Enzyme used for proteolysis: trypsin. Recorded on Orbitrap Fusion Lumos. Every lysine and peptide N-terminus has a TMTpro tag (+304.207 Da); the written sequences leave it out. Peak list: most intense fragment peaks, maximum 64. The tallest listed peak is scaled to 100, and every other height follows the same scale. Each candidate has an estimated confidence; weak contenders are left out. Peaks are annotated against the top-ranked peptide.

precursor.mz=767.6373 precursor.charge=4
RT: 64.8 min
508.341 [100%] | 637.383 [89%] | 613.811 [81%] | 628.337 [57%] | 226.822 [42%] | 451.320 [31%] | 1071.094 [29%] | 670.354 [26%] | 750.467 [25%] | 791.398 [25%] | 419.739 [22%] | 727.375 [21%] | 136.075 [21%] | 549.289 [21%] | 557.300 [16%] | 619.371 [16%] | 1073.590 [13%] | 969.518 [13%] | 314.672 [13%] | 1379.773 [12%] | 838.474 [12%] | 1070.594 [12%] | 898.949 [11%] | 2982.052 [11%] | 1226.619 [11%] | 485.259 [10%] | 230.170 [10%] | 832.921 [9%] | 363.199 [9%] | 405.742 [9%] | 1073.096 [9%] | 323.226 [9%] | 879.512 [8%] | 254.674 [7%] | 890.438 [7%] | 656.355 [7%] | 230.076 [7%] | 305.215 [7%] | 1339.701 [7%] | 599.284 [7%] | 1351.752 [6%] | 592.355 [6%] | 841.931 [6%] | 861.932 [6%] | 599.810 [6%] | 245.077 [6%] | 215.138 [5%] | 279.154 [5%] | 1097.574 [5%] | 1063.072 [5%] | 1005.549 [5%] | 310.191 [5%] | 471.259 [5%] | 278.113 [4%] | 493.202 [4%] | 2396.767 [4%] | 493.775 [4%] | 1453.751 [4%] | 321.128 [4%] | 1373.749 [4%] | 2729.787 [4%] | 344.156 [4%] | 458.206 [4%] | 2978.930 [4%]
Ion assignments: imm. Y at 136.075, internal ND at 230.076, internal DE at 245.077, y2(2+) at 254.674, internal YN at 278.113, b2(2+) at 279.154, whole tag at 305.215, y3-H2O(2+) at 310.191, b3(2+) at 314.672, internal NQT at 344.156, b4(2+) at 363.199, b5(2+) at 419.739, y1 at 451.320, b6(2+) at 485.259, y2 at 508.341, b7(2+) at 549.289, b2 at 557.300, internal PLMQE at 599.284, b8(2+) at 613.811, y3-H2O at 619.371, b3 at 628.337, y3 at 637.383, b9(2+) at 670.354, b10(2+) at 727.375, y4 at 750.467, b11(2+) at 791.398, b12-H2O(2+) at 832.921, b5 at 838.474, b12(2+) at 841.931, b13-NH3(2+) at 861.932, y5 at 879.512, b14-NH3(2+) at 890.438, b14(2+) at 898.949, b6 at 969.518, b7 at 1097.574, b8 at 1226.619, b9 at 1339.701, b10 at 1453.751
Peptide: DHAPLMQEINQTGGYNDEIEGK - almost certain, 99%
PTMs: only the fixed ones
Calculated mass: 3066.5214 Da
Explained intensity: 76%
Bond coverage: 17 of 21